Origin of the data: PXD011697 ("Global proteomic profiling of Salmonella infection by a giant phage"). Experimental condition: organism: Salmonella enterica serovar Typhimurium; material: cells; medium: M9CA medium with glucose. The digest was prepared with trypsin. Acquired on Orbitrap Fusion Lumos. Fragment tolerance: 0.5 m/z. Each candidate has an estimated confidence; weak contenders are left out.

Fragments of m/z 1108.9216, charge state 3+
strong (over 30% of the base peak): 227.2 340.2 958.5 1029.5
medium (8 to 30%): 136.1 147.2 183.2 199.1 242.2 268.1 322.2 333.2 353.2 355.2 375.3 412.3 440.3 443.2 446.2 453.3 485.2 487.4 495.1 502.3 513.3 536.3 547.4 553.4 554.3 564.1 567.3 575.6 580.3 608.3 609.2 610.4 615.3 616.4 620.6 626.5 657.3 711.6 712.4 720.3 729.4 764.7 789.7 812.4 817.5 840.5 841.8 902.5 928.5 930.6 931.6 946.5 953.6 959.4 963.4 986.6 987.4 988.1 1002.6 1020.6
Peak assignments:
m/z 147.2: y1
m/z 333.2: y2
m/z 446.2: y3
m/z 547.4: y4
m/z 958.5: y8
m/z 1029.5: y9
m/z 502.3: b5
m/z 615.3: b6
m/z 729.4: b7
m/z 963.4: b9
m/z 485.2: b5-NH3
m/z 946.5: b19-H2O 2+ or b9-NH3
m/z 136.1: imm Y
m/z 959.4: y8 iso1
Top hit: ASQNTLNAYGPLLPELLGGSADLAPSNLTIWK
P(correct): 0.90
Mass error: +0.8 ppm; Intensity explained: 31%; Bond coverage: 10 of 31; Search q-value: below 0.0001; Residues the ladder does not order: A1-T5, A8-Y9, G10-L23, P25-L28